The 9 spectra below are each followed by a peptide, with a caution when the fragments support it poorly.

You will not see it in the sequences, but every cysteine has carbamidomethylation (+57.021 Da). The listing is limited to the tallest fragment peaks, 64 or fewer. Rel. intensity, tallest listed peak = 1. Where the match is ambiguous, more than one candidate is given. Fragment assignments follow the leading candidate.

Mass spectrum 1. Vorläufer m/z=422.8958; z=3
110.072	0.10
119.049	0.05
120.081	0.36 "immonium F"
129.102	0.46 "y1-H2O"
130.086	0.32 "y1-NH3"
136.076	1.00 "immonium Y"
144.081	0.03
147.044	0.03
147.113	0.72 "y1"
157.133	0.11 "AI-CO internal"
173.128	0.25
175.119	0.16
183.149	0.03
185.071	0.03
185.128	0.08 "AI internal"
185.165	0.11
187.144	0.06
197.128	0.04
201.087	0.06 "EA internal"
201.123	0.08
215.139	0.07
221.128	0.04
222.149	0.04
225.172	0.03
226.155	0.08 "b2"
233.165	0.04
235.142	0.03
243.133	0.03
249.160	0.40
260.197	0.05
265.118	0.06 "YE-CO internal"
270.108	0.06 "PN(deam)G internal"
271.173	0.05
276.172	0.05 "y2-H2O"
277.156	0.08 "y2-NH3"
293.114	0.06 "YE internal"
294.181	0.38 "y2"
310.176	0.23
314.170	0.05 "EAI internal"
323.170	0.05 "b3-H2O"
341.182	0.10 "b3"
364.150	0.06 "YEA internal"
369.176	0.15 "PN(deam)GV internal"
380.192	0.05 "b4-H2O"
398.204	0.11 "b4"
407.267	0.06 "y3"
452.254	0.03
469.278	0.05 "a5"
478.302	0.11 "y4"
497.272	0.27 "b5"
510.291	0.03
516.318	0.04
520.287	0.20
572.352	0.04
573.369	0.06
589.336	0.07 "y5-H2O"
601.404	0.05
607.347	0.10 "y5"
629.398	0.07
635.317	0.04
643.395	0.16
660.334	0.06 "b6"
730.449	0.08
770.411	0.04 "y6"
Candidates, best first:
  KPN(deam)GVYEAIFK (very strong)
Theoretical neutral mass: 1265.6656 Da
Precursor mass error: -0.0 ppm
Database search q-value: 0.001

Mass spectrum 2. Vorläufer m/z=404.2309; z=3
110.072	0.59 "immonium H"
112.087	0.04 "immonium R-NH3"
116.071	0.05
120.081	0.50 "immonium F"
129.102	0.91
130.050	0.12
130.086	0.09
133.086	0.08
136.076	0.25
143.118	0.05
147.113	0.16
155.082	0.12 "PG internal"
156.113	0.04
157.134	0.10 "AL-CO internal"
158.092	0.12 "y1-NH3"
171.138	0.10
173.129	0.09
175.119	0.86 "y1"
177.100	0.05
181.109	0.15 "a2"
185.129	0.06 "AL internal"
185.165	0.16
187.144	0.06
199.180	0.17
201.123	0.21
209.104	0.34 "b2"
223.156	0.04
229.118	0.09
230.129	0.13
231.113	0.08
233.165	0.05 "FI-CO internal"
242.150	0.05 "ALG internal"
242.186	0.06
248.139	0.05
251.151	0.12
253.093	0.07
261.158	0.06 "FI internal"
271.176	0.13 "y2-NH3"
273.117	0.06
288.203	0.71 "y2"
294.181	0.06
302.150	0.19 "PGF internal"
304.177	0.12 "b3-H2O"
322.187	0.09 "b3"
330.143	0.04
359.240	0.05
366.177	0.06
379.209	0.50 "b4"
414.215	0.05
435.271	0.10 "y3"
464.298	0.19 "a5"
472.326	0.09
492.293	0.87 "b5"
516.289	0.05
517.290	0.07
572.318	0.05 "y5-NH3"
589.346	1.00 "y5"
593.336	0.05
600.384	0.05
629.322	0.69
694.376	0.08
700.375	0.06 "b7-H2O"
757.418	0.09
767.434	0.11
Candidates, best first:
  HALGLEPGFIR at M+1 (very strong)
Theoretical neutral mass: 1208.6666 Da
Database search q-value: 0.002

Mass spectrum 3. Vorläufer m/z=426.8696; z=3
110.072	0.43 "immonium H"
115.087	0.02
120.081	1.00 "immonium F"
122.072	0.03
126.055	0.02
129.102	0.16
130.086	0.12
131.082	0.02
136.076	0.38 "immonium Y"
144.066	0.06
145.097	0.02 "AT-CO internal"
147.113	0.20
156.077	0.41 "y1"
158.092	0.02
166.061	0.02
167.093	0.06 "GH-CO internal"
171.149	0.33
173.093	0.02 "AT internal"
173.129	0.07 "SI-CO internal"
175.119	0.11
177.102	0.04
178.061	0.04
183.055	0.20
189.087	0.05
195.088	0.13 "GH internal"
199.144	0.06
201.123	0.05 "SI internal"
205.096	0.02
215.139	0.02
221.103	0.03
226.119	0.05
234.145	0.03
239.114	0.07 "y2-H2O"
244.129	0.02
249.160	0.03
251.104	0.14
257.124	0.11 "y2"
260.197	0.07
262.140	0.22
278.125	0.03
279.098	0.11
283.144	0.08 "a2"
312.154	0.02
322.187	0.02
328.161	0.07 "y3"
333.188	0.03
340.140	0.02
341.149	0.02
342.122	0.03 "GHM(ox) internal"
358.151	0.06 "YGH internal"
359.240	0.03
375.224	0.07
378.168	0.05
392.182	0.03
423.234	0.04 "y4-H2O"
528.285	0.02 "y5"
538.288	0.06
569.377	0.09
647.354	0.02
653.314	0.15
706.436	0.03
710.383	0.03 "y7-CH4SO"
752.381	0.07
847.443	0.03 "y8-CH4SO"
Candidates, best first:
  FYGHM(ox)VSIATH (very weak)

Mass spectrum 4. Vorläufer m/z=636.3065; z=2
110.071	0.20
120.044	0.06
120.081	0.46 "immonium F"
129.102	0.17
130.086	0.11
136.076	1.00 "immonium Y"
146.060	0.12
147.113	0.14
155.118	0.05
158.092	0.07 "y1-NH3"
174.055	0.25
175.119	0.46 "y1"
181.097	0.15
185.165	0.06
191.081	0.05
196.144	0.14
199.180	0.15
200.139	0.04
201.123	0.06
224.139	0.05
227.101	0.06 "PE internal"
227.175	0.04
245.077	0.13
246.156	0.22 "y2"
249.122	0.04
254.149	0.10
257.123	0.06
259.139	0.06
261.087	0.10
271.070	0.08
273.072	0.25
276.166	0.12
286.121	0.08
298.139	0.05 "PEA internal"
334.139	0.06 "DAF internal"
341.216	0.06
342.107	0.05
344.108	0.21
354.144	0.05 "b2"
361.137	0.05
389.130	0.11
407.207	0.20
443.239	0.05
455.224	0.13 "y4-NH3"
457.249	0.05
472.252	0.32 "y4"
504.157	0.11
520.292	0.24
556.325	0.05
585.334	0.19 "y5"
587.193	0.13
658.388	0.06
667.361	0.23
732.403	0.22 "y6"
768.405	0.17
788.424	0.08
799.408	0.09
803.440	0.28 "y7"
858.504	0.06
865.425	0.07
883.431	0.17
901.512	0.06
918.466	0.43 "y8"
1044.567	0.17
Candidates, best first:
  YW(kyn)DAFLPEAR (strong)
Theoretical neutral mass: 1270.5982 Da
Precursor mass error: +0.2 ppm
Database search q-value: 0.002

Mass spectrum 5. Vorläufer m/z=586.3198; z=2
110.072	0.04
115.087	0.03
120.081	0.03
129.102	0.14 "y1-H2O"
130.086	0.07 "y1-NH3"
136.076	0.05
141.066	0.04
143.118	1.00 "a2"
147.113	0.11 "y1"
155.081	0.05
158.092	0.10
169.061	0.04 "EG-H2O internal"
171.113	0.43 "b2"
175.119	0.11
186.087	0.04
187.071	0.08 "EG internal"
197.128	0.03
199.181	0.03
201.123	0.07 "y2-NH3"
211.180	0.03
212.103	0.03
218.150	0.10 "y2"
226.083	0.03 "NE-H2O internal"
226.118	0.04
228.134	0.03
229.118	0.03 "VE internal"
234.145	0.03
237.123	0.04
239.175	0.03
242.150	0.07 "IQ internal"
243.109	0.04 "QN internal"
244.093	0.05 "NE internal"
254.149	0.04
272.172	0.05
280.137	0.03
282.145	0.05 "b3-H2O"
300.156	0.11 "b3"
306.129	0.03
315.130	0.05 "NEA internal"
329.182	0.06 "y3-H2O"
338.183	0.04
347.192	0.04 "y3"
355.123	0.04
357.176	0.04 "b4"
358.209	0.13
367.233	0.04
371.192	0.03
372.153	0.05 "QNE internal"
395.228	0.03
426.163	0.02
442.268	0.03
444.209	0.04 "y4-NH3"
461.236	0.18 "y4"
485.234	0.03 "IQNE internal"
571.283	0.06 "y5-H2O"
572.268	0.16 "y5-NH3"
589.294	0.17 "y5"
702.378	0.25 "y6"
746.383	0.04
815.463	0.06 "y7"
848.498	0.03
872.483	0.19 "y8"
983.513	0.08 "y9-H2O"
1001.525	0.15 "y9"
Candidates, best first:
  AVEGLIQNEAK (very strong)
Theoretical neutral mass: 1170.6245 Da
Precursor mass error: +0.5 ppm
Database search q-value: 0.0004

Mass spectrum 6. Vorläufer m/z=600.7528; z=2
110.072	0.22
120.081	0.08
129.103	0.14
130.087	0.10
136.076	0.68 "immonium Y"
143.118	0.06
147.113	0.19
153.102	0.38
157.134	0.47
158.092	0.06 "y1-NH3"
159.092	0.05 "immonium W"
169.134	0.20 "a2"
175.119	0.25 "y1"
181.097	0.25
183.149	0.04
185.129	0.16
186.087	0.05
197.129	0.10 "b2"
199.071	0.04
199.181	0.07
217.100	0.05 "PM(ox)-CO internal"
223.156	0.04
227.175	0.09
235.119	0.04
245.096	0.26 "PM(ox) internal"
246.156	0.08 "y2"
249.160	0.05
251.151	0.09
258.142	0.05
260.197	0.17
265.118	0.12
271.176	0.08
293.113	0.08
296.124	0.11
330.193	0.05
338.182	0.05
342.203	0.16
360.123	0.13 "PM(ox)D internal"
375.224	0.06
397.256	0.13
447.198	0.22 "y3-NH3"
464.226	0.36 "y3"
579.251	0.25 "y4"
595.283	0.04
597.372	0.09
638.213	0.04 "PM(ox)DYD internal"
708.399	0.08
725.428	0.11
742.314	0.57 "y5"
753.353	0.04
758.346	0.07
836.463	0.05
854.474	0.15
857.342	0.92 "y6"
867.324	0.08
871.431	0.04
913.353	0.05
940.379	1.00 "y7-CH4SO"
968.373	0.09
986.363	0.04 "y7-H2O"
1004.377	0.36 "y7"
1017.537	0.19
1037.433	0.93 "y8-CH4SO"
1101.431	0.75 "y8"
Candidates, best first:
  VPM(ox)DYDW(diox)AR (strong)
Theoretical neutral mass: 1199.4917 Da
Precursor mass error: -0.6 ppm
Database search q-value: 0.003

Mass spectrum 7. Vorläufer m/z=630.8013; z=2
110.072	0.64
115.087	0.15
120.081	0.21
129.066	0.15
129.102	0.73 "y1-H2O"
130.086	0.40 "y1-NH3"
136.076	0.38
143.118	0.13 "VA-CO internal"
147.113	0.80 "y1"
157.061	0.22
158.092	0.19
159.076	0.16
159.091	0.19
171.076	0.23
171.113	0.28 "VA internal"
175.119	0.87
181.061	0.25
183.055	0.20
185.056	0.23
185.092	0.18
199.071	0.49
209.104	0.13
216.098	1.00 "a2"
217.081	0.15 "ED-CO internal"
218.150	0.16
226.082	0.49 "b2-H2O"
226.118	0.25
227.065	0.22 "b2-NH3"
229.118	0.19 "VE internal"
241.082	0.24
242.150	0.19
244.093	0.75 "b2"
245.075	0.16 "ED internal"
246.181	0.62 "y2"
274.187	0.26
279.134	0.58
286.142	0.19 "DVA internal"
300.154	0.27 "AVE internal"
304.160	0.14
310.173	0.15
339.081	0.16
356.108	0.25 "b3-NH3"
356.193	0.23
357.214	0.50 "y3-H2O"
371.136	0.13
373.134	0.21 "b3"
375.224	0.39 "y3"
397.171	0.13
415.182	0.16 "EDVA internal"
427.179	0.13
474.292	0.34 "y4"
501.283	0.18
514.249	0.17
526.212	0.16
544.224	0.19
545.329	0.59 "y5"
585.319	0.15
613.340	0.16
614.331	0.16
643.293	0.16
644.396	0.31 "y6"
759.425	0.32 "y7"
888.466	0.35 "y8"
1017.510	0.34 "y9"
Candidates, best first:
  NEEEDVAVEVK (very strong)
Theoretical neutral mass: 1259.5881 Da
Precursor mass error: -0.1 ppm
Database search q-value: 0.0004

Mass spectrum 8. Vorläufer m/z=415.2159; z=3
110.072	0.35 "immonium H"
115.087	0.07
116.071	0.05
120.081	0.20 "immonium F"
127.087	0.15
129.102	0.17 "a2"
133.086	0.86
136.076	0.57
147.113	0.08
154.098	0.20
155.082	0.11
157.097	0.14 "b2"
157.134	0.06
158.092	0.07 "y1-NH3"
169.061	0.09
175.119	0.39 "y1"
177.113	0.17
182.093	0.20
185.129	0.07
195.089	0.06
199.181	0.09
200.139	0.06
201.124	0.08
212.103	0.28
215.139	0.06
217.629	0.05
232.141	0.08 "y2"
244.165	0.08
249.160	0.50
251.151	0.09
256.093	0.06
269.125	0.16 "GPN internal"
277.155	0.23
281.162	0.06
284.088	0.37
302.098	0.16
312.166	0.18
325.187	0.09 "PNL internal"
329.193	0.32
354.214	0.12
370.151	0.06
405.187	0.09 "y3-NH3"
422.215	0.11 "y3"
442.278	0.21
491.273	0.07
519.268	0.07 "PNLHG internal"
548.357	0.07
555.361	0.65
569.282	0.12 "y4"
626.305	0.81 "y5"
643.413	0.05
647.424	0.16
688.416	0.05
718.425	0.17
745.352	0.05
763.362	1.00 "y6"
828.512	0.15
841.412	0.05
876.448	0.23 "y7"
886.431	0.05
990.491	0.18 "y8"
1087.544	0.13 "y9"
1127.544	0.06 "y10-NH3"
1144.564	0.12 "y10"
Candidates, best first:
  VGPNLHGFW(kyn)GR (strong)
Theoretical neutral mass: 1242.6258 Da
Precursor mass error: +0.1 ppm
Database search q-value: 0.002
Protein's organism: Spodoptera frugiperda

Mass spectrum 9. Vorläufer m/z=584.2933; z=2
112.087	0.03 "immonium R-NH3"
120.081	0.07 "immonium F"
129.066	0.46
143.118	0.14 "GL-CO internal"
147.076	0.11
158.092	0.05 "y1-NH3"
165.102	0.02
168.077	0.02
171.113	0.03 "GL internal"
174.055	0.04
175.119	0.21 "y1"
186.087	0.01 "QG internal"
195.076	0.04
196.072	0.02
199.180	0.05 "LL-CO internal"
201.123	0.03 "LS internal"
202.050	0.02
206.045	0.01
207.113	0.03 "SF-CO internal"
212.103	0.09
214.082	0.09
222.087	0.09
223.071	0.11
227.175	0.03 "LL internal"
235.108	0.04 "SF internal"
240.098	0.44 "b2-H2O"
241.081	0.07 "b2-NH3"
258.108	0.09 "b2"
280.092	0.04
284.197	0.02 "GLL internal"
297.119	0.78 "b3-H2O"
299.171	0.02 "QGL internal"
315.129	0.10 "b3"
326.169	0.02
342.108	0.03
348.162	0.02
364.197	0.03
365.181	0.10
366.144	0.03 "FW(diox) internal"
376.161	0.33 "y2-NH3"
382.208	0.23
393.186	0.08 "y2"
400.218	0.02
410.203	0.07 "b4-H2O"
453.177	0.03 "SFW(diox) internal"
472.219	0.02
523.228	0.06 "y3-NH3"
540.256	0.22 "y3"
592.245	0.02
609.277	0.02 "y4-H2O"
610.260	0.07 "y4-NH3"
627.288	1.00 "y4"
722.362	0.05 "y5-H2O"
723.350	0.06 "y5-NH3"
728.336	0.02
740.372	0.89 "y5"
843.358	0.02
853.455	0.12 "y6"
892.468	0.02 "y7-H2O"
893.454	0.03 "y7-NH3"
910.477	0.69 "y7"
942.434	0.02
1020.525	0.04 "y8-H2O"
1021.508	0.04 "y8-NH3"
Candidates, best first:
  EQGLLSFW(diox)R (strong)
Theoretical neutral mass: 1166.5720 Da
Precursor mass error: +0.0 ppm
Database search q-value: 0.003

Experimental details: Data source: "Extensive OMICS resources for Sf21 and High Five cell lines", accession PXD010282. Organisms in this study: Spodoptera frugiperda and Trichoplusia ni. Cleaved with trypsin. Peaks come from MaxQuant's processed lists, in which most multiply charged fragments are given as 1+.